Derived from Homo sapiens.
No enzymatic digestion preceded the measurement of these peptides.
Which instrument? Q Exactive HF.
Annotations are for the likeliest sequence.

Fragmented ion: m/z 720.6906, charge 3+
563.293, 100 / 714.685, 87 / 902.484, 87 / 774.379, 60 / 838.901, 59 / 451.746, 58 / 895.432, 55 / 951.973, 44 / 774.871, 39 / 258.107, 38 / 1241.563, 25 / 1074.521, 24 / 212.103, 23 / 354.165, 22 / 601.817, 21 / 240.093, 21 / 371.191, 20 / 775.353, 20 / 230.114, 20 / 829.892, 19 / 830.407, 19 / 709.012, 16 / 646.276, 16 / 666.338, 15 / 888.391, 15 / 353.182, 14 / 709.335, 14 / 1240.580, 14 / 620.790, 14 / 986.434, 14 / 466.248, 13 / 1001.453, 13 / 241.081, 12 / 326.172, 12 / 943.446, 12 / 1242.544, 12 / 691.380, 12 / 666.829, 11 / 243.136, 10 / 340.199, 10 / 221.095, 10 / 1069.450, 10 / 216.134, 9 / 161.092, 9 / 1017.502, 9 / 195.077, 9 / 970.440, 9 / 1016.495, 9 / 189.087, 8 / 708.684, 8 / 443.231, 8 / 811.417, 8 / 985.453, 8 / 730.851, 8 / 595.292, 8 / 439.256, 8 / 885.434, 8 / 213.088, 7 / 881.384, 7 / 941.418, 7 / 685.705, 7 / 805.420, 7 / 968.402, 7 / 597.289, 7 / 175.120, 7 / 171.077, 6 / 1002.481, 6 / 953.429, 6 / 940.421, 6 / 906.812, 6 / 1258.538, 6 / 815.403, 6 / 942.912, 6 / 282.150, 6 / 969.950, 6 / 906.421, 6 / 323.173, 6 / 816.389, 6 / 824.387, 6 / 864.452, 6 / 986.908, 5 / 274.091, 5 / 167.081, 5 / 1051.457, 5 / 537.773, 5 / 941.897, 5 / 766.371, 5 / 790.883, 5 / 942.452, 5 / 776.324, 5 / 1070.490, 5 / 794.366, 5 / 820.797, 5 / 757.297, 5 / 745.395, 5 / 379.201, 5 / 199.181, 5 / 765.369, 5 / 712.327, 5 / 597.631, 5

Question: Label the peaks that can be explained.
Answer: 175.120 (y1), 212.103 (internal PN), 213.088 (internal DP), 230.114 (a2), 240.093 (b2-H2O), 241.081 (b2-NH3), 258.107 (b2), 282.150 (y5^2), 340.199 (internal PNK), 353.182 (b3-H2O), 354.165 (b3-NH3), 371.191 (b3), 443.231 (y8-NH3^2), 451.746 (y8^2), 466.248 (y4), 537.773 (y10^2), 563.293 (y5), 601.817 (y11^2), 620.790 (b11-H2O^2), 666.338 (y12^2), 691.380 (y6), 714.685 (precursor-H2O^3), 730.851 (y13^2), 765.369 (y14-H2O^2), 774.379 (y14^2), 790.883 (b14-NH3^2), 805.420 (y7), 829.892 (y15-H2O^2), 838.901 (y15^2), 895.432 (y16^2), 902.484 (y8), 940.421 (b8-H2O), 941.418 (b8-NH3), 951.973 (y17^2), 1016.495 (y18^2), 1017.502 (y9), 1074.521 (y10), 1240.580 (b11-H2O), 1241.563 (b11-NH3)

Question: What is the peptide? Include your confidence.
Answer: QEILESEEKGDPNKPSGFR
Certainty: 0.99

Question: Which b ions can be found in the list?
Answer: b2 and b3.

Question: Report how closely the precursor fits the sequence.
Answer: Compared with the calculated m/z (720.6904), the error amounts to +0.2 ppm.

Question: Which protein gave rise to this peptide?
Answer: PDZ and LIM domain protein 1 (PDLIM1, O00151), residues 220 to 238.

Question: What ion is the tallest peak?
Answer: m/z 563.293 is assigned as y5, that is, the last 5 residues (PSGFR), charge 1+.